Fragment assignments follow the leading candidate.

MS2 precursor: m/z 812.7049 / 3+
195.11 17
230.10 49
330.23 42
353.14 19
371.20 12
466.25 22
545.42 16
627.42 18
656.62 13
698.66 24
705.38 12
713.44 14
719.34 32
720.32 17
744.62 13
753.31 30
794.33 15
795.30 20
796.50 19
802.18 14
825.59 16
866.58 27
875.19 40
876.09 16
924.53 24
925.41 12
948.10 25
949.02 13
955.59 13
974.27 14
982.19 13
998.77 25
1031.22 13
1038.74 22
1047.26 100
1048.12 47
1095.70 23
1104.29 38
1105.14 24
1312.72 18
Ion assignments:
y5: 545.42
y13^2: 744.62
y14^2 +D: 802.18
y15^2 +E: 866.58
y16^2 +Y: 948.10
y17^2 +T: 998.77
y18^2 +P: 1047.26
y18^3: 698.66
y19^2 +N: 1104.29
b2 +TQ: 230.10
b6: 705.38
b17^2: 982.19
Top hit: TQNPTYEDVC[+57.0215]HHNTGHAEVVK (0.99)
Chemical formula: C102H154N32O36S; Theoretical neutral mass: 2435.0924 Da; Mass error: +0.2 ppm; Intensity explained: 38%; Bonds covered: 9 of 20; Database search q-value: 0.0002; Neutral mass: 2435.093 Da; Residues whose order the peaks leave open: T1-Q2, V9-H16, E18-K21

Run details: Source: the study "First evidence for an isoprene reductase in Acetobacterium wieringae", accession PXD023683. Recorded for this sample: organism: enrichment culture (Acetobacterium wieringae and Comamonas sp.); material: cells; medium: H2/bicarbonate minimal medium; treatment: isoprene; time: 10 days. Enzymatic digestion was performed using trypsin. Fragmentation by HCD; spectra measured on Orbitrap Fusion Lumos. Fragment m/z values are accurate only to about 0.5.